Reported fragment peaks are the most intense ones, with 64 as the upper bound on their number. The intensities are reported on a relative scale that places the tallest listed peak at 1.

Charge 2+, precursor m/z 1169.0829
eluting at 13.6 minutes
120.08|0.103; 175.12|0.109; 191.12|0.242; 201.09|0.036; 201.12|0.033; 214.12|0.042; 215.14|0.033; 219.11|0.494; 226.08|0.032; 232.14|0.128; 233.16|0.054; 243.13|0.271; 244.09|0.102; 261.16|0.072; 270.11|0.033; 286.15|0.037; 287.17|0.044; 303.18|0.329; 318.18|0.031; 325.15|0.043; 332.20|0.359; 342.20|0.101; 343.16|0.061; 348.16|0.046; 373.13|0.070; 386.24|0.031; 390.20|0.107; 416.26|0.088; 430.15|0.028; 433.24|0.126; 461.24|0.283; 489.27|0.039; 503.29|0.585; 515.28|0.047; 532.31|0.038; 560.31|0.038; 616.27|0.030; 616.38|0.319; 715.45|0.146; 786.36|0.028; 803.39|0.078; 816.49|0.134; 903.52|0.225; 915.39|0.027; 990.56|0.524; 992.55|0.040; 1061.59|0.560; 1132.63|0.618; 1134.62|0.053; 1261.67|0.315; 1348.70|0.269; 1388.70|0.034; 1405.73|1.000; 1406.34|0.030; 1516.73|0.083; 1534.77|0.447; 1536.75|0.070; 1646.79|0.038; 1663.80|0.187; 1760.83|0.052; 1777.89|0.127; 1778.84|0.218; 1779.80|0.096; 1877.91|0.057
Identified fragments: y1+ (175.12) | y2+ (232.14) | y10+ (990.56) | y11+ (1061.59) | y12+ (1132.63) | y13+ (1261.67) | y14+ (1348.70) | y15+ (1405.73) | y16+ (1534.77) | y17+ (1663.80) | b2+ (219.11) | b3+ (332.20) | b4+ (461.24) | b5+ (560.31) | b7+ (803.39) | y15-NH3+ (1388.70) | y17-NH3+ (1646.79) | y18-NH3+ (1760.83) | b7-NH3+ (786.36) | a2+ (191.12) | a4+ (433.24) | int. EA (201.09) | int. VN (214.12) | int. IT (215.14) | int. NE-H2O (226.08) | int. FL-CO (233.16) | int. LE (243.13) | int. NE (244.09) | int. FL (261.16) | int. EVN-H2O (325.15) | int. LEV (342.20) | int. EVN (343.16) | int. NEE (373.13) | int. FLE (390.20) | int. NEEG (430.15) | int. FLEV (489.27) | Imm-F (120.08)
Top candidate: AFLEVNEEGSEAAASTSVVITGR (confidence 0.95)
Explained intensity: 70% | Bond coverage: 14 of 22 | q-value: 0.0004 | Stretches of unproven order: A1-F2, A14-T21

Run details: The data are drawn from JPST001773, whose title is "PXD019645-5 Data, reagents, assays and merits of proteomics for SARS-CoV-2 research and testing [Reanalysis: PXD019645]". Enzymatic digestion was performed using trypsin. Instrument: Orbitrap Fusion Lumos.